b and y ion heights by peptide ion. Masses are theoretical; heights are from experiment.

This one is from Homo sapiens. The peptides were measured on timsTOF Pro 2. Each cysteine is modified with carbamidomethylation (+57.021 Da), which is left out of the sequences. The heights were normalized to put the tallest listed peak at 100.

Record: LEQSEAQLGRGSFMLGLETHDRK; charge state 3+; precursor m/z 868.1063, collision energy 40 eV
[
1. 303.214 74 (y2)
2. 328.677 89 (y5(2+))
3. 458.225 100 (b4)
4. 555.300 77 (y4)
5. 600.314 82 (y10(2+))
6. 656.347 49 (y5)
7. 785.390 50 (y6)
8. 786.363 38 (b7)
9. 899.447 47 (b8)
10. 908.978 39 (y16(2+))
11. 909.464 94 (b17(2+))
12. 955.496 50 (y8)
13. 1008.526 79 (y18(2+))
14. 1024.510 68 (b19(2+))
15. 1068.580 18 (y9)
16. 1073.047 59 (y19(2+))
17. 1116.563 46 (y20(2+))
18. 1150.552 91 (b21(2+))
19. 1180.592 81 (y21(2+))
20. 1403.691 58 (b13)
]

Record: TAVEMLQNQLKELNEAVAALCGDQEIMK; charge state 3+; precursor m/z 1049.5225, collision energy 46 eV
[
1. 391.237 41 (y3)
2. 520.280 57 (y4)
3. 532.244 73 (b5)
4. 645.328 56 (b6)
5. 763.365 74 (y6)
6. 820.387 26 (y7)
7. 980.418 51 (y8)
8. 992.014 40 (b18(2+))
9. 1093.502 42 (y9)
10. 1128.572 15 (b10)
11. 1192.601 17 (b22(2+))
12. 1251.620 100 (y22(2+))
13. 1256.667 42 (b11)
14. 1314.144 37 (b24(2+))
15. 1334.644 51 (y12)
]

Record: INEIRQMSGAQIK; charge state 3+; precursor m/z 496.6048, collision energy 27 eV
[
1. 228.134 3 (b2)
2. 260.197 8 (y2)
3. 302.177 1 (y6(2+))
4. 357.177 4 (b3)
5. 377.714 4 (b6(2+))
6. 388.255 5 (y3)
7. 459.293 4 (y4)
8. 486.750 8 (b8(2+))
9. 509.777 9 (y9(2+))
10. 515.261 6 (b9(2+))
11. 516.314 5 (y5)
12. 550.779 5 (b10(2+))
13. 566.319 19 (y10(2+))
14. 603.346 17 (y6)
15. 614.809 4 (b11(2+))
16. 626.362 4 (b5)
17. 630.840 40 (y11(2+))
18. 671.351 6 (b12(2+))
19. 687.862 100 (y12(2+))
20. 734.387 6 (y7)
21. 754.421 8 (b6)
22. 862.445 2 (y8)
23. 885.461 4 (b7)
24. 972.493 5 (b8)
25. 1018.546 2 (y9)
26. 1029.515 2 (b9)
27. 1131.630 2 (y10)
28. 1228.610 1 (b11)
]

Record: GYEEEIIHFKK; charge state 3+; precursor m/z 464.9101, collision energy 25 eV
[
1. 422.276 55 (y3)
2. 457.777 73 (y7(2+))
3. 559.335 55 (y4)
4. 586.819 100 (y9(2+))
5. 672.419 78 (y5)
6. 721.304 51 (b6)
7. 785.503 29 (y6)
8. 914.546 48 (y7)
]

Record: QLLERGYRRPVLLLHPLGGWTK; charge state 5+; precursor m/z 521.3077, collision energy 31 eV
[
1. 248.160 51 (y2)
2. 379.713 60 (y7(2+))
3. 434.240 21 (y3)
4. 484.277 24 (b4)
5. 491.261 82 (y4)
6. 548.283 92 (y5)
7. 561.327 36 (y10(2+))
8. 586.836 29 (b9(2+))
9. 661.367 100 (y6)
10. 741.439 45 (b12(2+))
11. 758.420 84 (y7)
12. 797.981 30 (b13(2+))
13. 854.523 72 (b14(2+))
14. 895.478 21 (y8)
15. 1008.562 33 (y9)
16. 1016.564 31 (b8)
]